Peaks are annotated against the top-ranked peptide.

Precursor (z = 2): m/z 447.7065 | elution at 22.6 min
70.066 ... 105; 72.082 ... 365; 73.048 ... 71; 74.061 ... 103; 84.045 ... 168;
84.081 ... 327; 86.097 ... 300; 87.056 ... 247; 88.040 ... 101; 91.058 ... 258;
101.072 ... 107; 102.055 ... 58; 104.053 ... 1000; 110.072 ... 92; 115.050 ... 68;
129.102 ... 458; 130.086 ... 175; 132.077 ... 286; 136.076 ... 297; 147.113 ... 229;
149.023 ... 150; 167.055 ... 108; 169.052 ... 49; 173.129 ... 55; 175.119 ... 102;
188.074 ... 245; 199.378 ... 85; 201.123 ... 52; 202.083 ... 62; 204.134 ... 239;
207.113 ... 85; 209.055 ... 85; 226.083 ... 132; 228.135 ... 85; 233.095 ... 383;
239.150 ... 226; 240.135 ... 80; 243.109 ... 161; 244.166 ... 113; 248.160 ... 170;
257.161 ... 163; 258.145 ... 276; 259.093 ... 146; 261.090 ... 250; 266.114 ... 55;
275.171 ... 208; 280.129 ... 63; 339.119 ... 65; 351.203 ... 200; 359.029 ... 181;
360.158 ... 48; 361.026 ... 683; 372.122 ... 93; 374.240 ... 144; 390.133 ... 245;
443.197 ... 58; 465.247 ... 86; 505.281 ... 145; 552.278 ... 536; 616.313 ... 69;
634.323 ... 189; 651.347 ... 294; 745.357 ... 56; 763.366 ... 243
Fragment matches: y1 +K (147.11), y2 +Q (275.17), y3 +V (374.24), y4 +M (505.28), y5 +E (634.32), y6 +E (763.37), b2 +ME (261.09), b3 +E (390.13), y1-H2O (129.10), y1-NH3 (130.09), y2-H2O (257.16), y2-NH3 (258.15), y5-H2O (616.31), y6-H2O (745.36), b3-H2O (372.12), a2 (233.10), int(EMV) (360.16), imm. V (72.08), imm. E-H2O (84.05), imm. K-NH3 (84.08), imm. Q (101.07), imm. E (102.06), imm. M (104.05)
Matches:
1) MEEMVQK (firm, 99%)
PTMs: none
Formula: C36H63N9O13S2
Calculated monoisotopic mass: 893.3987 Da
Cleavages seen: 6 of 6
Neutral mass: 893.398 Da
Residues the ladder does not order: none
Probably co-isolated: NQVSNFGK (2+), giving y2 (204.13), b2 (243.11), y3 (351.20), y4 (465.25), y5 (552.28), y6 (651.35)

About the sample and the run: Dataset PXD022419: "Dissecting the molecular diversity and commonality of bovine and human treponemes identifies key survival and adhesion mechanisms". Peptides were generated by digestion with trypsin. Tandem mass spectra were obtained on Q Exactive.